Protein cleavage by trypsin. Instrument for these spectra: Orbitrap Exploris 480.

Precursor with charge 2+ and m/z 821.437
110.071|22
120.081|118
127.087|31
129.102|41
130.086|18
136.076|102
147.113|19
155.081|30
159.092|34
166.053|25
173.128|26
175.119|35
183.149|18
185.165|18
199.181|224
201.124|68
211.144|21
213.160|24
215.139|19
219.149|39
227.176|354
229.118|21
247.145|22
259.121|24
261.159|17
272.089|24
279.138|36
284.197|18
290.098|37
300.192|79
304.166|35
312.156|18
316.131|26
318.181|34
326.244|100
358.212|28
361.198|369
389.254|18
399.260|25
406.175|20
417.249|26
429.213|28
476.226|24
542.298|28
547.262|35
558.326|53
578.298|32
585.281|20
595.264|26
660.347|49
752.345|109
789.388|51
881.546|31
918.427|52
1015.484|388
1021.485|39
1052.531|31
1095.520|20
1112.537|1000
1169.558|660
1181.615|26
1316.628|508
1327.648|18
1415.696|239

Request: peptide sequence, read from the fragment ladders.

Precursor m/z 821.437, charge 2+, neutral mass 1640.859 Da.

From the C-terminus, the y series, with water plus one proton (19.018) as its origin:
y1 175.119: +156.101 = R
y2 361.198: +186.079 = W
y3 476.226: +115.028 = D
y4 547.262: +71.036 = A
y5 660.347: +113.085 = L/I
y6 789.388: +129.041 = E
y7 918.427: +129.039 = E
y8 1015.484: +97.057 = P
y9 1112.537: +97.053 = P
y10 1169.558: +57.021 = G
y11 1316.628: +147.070 = F
y12 1415.696: +99.068 = V
Subtracting the last y ion from MH+: 226.17 = perhaps L/I + L/I

b ladder as read from the N-terminus, with a proton (1.007) as the base:
b2 227.176: +226.169 = perhaps L/I + L/I
b3 326.244: +99.068 = V

Result: [226.169 Da]VFGPPEELADWR, incomplete where a mass is shown. Leu and Ile weigh the same, so both are written L.

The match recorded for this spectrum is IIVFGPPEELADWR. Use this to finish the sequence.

The gap of 226.169 is II, calculated 226.168.
Peptide mass: 1640.856 Da (calculated).

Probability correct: 99%
Ion assignments:
* 120.081 = imm(F)
* 127.087 = internal GP-CO
* 155.081 = internal GP
* 159.092 = imm(W)
* 175.119 = y1
* 185.165 = internal IV-CO
* 199.181 = a2
* 213.160 = internal IV
* 219.149 = internal VF-CO
* 227.176 = b2
* 247.145 = internal VF
* 304.166 = internal VFG
* 326.244 = b3
* 361.198 = y2
* 417.249 = internal IVFG
* 476.226 = y3
* 547.262 = y4
* 585.281 = y10²⁺
* 660.347 = y5
* 789.388 = y6
* 918.427 = y7
* 1015.484 = y8
* 1095.520 = y9-NH3
* 1112.537 = y9
* 1169.558 = y10
* 1316.628 = y11
* 1415.696 = y12